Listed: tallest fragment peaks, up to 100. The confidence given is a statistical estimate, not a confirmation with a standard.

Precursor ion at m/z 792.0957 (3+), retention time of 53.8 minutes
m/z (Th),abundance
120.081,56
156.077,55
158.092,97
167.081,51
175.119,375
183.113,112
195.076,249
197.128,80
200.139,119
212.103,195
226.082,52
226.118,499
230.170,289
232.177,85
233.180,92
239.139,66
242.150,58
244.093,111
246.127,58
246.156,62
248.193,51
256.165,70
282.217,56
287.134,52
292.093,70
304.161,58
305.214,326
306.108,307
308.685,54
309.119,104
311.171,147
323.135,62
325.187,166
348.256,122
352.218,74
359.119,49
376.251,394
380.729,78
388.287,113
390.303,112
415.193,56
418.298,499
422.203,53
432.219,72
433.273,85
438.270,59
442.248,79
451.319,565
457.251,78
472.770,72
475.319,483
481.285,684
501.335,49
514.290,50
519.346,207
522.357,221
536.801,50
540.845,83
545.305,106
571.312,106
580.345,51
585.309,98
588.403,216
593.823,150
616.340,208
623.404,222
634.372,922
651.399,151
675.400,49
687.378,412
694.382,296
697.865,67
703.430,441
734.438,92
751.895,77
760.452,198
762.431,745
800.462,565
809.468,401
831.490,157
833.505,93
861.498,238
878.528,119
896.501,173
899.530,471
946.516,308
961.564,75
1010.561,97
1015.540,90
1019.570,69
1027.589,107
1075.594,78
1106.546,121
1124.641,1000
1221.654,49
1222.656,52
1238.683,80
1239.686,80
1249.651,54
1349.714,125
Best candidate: [+304.2071]-LTDQVM[+15.9949]QNPQVLAALQER (firm, 99%)
Modified residues: a TMTpro tag on the N-terminus and oxidation on M6; Molecular formula: C95[13C]7H173N27[15N]2O33S; Calculated monoisotopic mass: 2373.2647 Da; Bonds covered: 16 of 17; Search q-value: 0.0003; Measured neutral mass: 2373.265 Da; Order not shown by the fragments: M6-Q7
Peaks accounted for: {"y1-NH3": 158.092, "y1": 175.119, "internal LAA": 256.165, "y2-NH3": 287.134, "y2": 304.161, "whole tag": 305.214, "internal PQV": 325.187, "a1": 390.303, "y3-NH3": 415.193, "b1": 418.298, "y3": 432.219, "internal PQVL": 438.270, "b2-H2O": 501.335, "b2": 519.346, "y4": 545.305, "internal PQVLAA": 580.345, "y5": 616.340, "b3": 634.372, "y6": 687.378, "a4": 734.438, "b4": 762.431, "y7": 800.462, "a5": 833.505, "b5": 861.498, "y8": 899.530, "y9-NH3": 1010.561, "y9": 1027.589, "y10": 1124.641, "y11-NH3": 1221.654, "y11-NH3 isotope": 1222.656, "y11": 1238.683, "y11 isotope": 1239.686, "y12-NH3": 1349.714}

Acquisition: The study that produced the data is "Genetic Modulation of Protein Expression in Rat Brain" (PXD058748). Sample: Rattus norvegicus. Conditions of this sample: material: whole brain. Peptides were generated by digestion with trypsin. The fragmentation method was HCD, and the measurements were made on Orbitrap Fusion.